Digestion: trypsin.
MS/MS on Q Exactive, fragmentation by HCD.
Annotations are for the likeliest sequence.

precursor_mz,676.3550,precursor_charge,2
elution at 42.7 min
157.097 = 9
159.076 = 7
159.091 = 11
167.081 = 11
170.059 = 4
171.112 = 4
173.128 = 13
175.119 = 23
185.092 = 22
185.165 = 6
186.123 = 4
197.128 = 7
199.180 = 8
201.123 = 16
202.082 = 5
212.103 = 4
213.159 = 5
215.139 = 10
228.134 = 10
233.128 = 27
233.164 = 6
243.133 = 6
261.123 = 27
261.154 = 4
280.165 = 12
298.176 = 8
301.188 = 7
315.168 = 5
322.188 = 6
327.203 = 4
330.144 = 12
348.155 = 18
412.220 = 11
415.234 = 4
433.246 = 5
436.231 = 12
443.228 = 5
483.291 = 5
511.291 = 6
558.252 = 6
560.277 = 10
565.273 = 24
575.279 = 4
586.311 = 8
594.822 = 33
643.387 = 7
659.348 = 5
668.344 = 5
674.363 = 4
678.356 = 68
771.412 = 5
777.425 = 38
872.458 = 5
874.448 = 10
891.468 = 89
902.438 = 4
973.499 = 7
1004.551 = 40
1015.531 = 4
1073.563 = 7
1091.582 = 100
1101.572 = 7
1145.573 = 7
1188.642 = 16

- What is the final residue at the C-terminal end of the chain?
  It is arginine (R).

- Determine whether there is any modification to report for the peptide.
  No, there is none to report.

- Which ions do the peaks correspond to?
  - 175.119: y1 +R
- 322.188: y2 +F
- 436.231: y3 +N
- 565.273: y4 +E
- 678.356: y5 +L
- 777.425: y6 +V
- 891.468: y7 +N
- 1004.551: y8 +L
- 1091.582: y9 +S
- 1188.642: y10 +P
- 594.822: y10++
- 261.123: b2 +YP
- 348.155: b3 +S
- 575.279: b5 +LN
- 874.448: y7-NH3
- 586.311: y10-NH3++
- 330.144: b3-H2O
- 443.228: b4-H2O
- 558.252: b5-NH3
- 233.128: a2
- 157.097: int(PS-CO)
- 167.081: int(PS-H2O)
- 173.128: int(SL-CO)
- 185.092: int(PS)
- 185.165: int(VL-CO)
- 201.123: int(SL)
- 213.159: int(VL)
- 215.139: int(LE-CO)
- 228.134: int(LN)
- 243.133: int(LE)
- 280.165: int(PSL-H2O)
- 298.176: int(PSL)
- 315.168: int(SLN)
- 327.203: int(LNV)
- 412.220: int(PSLN)
- 511.291: int(PSLNV)

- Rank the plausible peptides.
  1. YPSLNVLENFR, 99%

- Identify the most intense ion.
  The ion y9 gives the peak at m/z 1091.582; it corresponds to the last 9 residues (SLNVLENFR), charge 1+.

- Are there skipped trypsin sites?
  None were missed.